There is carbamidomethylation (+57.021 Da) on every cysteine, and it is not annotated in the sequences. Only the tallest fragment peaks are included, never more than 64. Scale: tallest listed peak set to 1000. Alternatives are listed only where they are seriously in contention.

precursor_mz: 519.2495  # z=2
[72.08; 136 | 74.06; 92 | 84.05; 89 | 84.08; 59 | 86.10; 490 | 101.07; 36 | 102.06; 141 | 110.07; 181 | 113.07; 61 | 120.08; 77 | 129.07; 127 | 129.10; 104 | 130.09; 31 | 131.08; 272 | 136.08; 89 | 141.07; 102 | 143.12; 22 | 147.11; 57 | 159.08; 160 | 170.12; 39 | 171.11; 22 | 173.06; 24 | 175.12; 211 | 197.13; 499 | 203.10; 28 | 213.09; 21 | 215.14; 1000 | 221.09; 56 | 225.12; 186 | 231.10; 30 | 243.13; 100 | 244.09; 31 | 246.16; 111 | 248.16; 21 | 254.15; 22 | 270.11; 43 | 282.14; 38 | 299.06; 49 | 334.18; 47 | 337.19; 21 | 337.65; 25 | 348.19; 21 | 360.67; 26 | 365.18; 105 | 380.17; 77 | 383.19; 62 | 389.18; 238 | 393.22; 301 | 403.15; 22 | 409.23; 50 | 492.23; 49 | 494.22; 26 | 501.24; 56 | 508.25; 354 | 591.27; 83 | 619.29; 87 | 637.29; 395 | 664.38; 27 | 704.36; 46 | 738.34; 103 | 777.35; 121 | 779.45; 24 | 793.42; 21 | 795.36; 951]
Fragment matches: y_1 +R 175.12; y_2 +A 246.16; y_3 +F 393.22; y_4 +D 508.25; y_5 +E 637.29; y_6 +T 738.34; y_7 +G 795.36; b_2 +EI 243.13; y_5-18 619.29; y_6-18(2+) 360.67; y_7-18 777.35; y_7-18(2+) 389.18; b_2-18 225.12; b_3-18 282.14; b_4-18 383.19; a_1 102.06; a_2 215.14; int(GT-28) 131.08; int(GT-18) 141.07; int(IG-28) 143.12; int(GT) 159.08; int(IG) 171.11; int(TE-28) 203.10; int(TE-18) 213.09; int(TE) 231.10; int(GTED) 403.15; immonium T 74.06; immonium E-18 84.05; immonium L/I 86.10; immonium F 120.08
Ranked matches:
#1 EIGTEDFAR: almost certain, 99%
Chemical formula: C44H68N12O17 | Precursor mass error: +1.8 ppm | From protein: tRNA sulfurtransferase (thiI, Q7N0J9) | Protein's organism: Photorhabdus laumondii | Order taken from the database: E1-I2

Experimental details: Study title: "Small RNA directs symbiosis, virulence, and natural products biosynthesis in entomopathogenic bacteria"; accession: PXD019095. The sample under study is from Photorhabdus laumondii. The peptides come from proteins digested with trypsin. Acquisition instrument: Q Exactive.